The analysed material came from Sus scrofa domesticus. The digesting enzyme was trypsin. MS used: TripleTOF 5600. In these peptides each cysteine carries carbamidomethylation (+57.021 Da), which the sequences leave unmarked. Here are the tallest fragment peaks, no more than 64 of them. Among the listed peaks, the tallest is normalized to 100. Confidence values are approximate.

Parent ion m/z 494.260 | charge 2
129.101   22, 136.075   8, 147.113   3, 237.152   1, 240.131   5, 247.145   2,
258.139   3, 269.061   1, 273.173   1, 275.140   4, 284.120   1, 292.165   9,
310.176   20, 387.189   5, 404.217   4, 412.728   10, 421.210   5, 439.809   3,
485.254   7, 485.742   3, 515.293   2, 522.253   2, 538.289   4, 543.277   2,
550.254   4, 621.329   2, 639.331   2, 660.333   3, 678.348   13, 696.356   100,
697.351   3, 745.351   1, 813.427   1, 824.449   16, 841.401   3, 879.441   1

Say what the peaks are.
147.113 = y1, 310.176 = y2, 538.289 = y4, 639.331 = y5, 696.356 = y6, 824.449 = y7, 412.728 = y7²⁺, 292.165 = b2, 678.348 = b6, 841.401 = b7, 421.210 = b7²⁺, 129.101 = y1-H2O, 621.329 = y5-H2O, 404.217 = y7-NH3²⁺, 275.140 = b2-NH3, 660.333 = b6-H2O, 485.254 = p-H2O²⁺, 485.742 = p-NH3²⁺, 387.189 = int(GTVE), 136.075 = Y immonium

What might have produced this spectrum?
* YKGTVEYK: 0.99